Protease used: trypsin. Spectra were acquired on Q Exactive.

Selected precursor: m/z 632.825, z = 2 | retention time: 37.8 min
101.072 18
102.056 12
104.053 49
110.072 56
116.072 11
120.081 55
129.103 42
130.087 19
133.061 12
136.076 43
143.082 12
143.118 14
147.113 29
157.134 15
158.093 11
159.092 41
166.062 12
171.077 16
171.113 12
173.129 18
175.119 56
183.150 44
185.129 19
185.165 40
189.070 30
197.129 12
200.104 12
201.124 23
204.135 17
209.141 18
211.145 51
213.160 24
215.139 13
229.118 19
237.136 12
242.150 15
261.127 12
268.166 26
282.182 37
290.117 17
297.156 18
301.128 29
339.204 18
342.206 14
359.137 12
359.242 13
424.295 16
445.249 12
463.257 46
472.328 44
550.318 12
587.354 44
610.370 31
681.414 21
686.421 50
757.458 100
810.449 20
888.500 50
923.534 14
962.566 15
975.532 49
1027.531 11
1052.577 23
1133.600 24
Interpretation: MGTSMAVDIALR (firm)
Chemical formula: C52H93N15O17S2 | Calculated mass: 1263.6315 Da | Intensity explained: 33% | Bonds covered: 10 of 11 | Neutral mass: 1263.635 Da
Fragment annotation:
757.458	y7
175.119	y1
888.500	y8
686.421	y6
975.532	y9
104.053	imm(M)
472.328	y4
587.354	y5
189.070	b2
1133.600	y11
290.117	b3
359.242	y3
359.137	b4-18
158.093	y1-17
Apparently also in the isolation window: IVEIEAPQLPR, charge 2, m/z 632.87; its peaks: b2 213.160, b3 342.206, y5 610.370, y7 810.449, y8 923.534, y9 1052.577